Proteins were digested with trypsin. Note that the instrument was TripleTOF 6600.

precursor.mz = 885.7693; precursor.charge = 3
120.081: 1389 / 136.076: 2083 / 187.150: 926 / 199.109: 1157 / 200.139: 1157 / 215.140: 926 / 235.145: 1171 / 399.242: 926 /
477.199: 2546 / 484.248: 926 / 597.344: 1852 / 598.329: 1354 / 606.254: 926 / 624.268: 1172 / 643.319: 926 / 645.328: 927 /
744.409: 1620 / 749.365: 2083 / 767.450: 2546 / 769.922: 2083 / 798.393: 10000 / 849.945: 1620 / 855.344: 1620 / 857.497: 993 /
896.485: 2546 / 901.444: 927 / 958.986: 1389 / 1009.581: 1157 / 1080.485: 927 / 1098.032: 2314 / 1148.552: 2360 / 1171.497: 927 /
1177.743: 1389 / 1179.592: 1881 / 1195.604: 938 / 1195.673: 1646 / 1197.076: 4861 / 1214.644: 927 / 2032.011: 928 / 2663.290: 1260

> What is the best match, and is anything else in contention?
VYPTYDFAC(cam)PFVDAIEGITHALR - 0.99

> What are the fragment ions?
[(798.39, "y21+++"), (1197.08, "y21++"), (477.20, "int PTYD"), (767.45, "y7+"), (896.49, "y8+"), (1148.55, "y20++"), (1098.03, "y19++"), (136.08, "Y immonium"), (769.92, "y14++"), (597.34, "y5+"), (849.95, "y15++"), (120.08, "F immonium"), (958.99, "y17++"), (598.33, "y11++"), (624.27, "int PTYDF"), (235.15, "a2+"), (199.11, "int PT"), (1009.58, "y9+"), (2032.01, "y18+"), (215.14, "int IT")]